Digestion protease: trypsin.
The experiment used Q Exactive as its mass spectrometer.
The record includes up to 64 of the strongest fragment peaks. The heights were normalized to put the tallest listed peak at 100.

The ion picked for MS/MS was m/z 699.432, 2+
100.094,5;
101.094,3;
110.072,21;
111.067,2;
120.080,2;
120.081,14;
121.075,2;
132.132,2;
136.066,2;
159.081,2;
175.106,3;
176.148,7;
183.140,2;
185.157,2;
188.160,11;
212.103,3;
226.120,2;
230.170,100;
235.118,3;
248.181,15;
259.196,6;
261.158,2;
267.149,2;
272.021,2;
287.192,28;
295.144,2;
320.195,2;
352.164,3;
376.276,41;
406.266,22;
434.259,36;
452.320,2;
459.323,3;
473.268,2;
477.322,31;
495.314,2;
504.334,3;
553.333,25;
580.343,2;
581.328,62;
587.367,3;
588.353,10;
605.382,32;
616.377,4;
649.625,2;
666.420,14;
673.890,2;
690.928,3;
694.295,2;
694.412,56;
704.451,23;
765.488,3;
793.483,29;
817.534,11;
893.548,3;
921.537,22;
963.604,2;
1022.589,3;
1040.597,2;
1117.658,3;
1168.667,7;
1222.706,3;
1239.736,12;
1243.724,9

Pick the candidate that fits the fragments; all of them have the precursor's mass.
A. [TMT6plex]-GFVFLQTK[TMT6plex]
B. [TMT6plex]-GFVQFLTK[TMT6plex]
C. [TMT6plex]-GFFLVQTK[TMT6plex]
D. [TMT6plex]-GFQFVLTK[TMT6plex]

C fits best.

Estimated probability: 0.99
Matched peaks: 230.170 tag ion, 581.328 b3, 694.412 b4, 376.276 y1, 434.259 b2, 605.382 y3, 477.322 y2, 793.483 b5, 287.192 b1, 553.333 a3, 704.451 y4, 406.266 a2, 921.537 b6, 120.081 immonium F, 666.420 a4, 817.534 y5, 588.353 y3-NH3, 259.196 a1, 1022.589 b7, 765.488 a5, 893.548 a6, 587.367 y3-H2O, 267.149 FF-CO internal, 295.144 FF internal, 261.158 FL internal